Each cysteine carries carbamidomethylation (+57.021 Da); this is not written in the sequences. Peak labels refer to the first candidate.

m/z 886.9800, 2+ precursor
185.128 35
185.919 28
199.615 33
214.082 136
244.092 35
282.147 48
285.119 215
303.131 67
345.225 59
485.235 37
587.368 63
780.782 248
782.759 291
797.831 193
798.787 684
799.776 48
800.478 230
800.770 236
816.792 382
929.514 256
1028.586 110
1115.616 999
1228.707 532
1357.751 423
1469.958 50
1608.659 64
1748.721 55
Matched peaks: 345.225: y(3) | 587.368: y(5) | 800.478: y(7) | 929.514: y(8) | 1028.586: y(9) | 1115.616: y(10) | 1228.707: y(11) | 1357.751: y(12) | 303.131: b(4) | 214.082: b(3)-18 | 285.119: b(4)-18 | 185.128: internal AL | 244.092: internal EN
Proposed peptides:
- SGSALELSVENVKNGIR (confidence 0.99)
Modified residues: none
Precursor error: +1.5 ppm
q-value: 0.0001
Protein's organism: Homo sapiens
Precursor neutral mass: 1771.945 Da

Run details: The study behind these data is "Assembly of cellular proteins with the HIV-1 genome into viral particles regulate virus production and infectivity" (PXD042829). The sample under study is from Homo sapiens. Recorded for this sample: strain: SupT1; material: Flag immunoprecipitate from cell lysate. The protease here was trypsin. The data come from Q Exactive. Multiply charged fragments may be listed at their singly charged m/z, since the data were charge-deconvoluted.